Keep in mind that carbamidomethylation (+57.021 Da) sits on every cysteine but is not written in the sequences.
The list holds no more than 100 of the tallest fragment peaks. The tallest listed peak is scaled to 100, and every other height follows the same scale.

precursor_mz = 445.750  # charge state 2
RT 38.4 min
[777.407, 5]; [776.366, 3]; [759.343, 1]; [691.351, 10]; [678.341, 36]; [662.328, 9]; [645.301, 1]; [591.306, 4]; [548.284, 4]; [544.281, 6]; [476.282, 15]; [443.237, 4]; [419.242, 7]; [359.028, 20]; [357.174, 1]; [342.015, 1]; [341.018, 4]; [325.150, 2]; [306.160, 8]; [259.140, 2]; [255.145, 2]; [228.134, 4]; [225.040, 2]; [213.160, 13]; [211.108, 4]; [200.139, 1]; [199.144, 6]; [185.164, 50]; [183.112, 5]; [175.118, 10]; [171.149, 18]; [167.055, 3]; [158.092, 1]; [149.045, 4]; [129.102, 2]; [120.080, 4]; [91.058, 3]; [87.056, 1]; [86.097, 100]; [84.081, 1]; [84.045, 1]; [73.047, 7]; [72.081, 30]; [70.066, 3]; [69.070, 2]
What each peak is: imm V (72.081) | imm L/I (86.097) | y1-17 (158.092) | y1 (175.118) | a2 (185.164) | b2 (213.160) | y2-17 (259.140) | y4 (476.282) | y5 (591.306) | y6 (678.341) | y7 (777.407)
Candidate: IVSDSLTR
Confidence: very high, 99%
Next best: none in contention
Formula: C37H67N11O14; Calculated mass: 889.4869 Da; Bonds covered: 5 of 7; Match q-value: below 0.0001; Organism: Bacillus atrophaeus; Precursor neutral mass: 889.485 Da
Probably co-isolated: LNNEIMR (2+, m/z 445.23): b2 (228.134) | y2 (306.160) | y3 (419.242) | y4 (548.284) | y5 (662.328) | y6 (776.366)

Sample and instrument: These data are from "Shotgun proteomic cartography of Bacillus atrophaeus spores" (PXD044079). Sampled organism(s): Bacillus atrophaeus ATCC 9372. Sample details: strain: ATCC 9372; material: spores; extract: SDS-PAGE single band, trypsin digest. Digestion: trypsin. Instrument = Q Exactive HF.